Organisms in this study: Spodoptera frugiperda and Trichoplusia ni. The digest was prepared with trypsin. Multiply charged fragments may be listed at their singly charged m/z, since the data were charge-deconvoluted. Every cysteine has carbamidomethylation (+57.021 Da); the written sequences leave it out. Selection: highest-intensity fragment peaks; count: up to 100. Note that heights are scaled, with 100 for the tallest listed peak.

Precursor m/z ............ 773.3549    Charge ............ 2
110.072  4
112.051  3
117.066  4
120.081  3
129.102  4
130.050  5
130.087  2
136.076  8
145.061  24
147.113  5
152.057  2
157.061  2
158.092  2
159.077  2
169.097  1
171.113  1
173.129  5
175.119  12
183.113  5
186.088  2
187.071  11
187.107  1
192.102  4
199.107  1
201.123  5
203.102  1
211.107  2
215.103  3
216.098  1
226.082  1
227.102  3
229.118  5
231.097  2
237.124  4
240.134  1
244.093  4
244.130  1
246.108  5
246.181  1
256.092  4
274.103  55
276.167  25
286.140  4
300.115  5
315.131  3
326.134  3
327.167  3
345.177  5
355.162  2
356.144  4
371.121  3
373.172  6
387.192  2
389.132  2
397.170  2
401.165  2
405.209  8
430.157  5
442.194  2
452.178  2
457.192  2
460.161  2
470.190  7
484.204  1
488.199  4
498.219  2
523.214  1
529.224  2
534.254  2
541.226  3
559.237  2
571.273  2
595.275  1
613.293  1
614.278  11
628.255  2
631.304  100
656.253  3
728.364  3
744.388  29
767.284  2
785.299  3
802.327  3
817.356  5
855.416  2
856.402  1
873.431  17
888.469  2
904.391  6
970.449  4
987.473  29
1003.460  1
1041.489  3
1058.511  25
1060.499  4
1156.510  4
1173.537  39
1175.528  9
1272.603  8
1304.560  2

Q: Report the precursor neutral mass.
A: 1544.695 Da = 2 × (m/z − 1.00728).

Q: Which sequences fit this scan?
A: SGEVDANEIPEETR
ID confidence: very high
Could also be: n/a

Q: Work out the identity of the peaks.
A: a2 at 117.066 | b2 at 145.061 | y1-NH3 at 158.092 | internal GE-CO at 159.077 | y1 at 175.119 | internal AN at 186.088 | internal GE at 187.071 | internal VD-CO at 187.107 | internal PE-CO at 199.107 | internal EV-CO at 201.123 | internal ET-CO at 203.102 | internal EV-H2O at 211.107 | internal VD at 215.103 | internal NE-CO at 216.098 | internal NE-H2O at 226.082 | internal PE at 227.102 | internal EV at 229.118 | internal ET at 231.097 | internal NE at 244.093 | a3 at 246.108 | b3-H2O at 256.092 | b3 at 274.103 | y2 at 276.167 | internal GEV at 286.140 | internal ANE at 315.131 | a4 at 345.177 | b4-H2O at 355.162 | internal PEE at 356.144 | b4 at 373.172 | internal GEVD at 401.165 | y3 at 405.209 | internal DANE at 430.157 | internal PEET at 457.192 | b5-H2O at 470.190 | b5 at 488.199 | y4 at 534.254 | b6-H2O at 541.226 | b6 at 559.237 | y5-H2O at 613.293 | y5-NH3 at 614.278 | y5 at 631.304 | b7-NH3 at 656.253 | y6 at 744.388 | b8-NH3 at 785.299 | b8 at 802.327 | y7-H2O at 855.416 | y7-NH3 at 856.402 | y7 at 873.431 | y8-NH3 at 970.449 | y8 at 987.473 | y9-NH3 at 1041.489 | y9 at 1058.511 | y10-NH3 at 1156.510 | y10 at 1173.537 | y11 at 1272.603

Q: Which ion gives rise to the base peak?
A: m/z 631.304 is y5: the last 5 residues (PEETR), charge 1+.

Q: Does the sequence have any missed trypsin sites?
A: Count: 0.

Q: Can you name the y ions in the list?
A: y1, y2, y3, y4, y5, y6, y7, y8, y9, y10 and y11.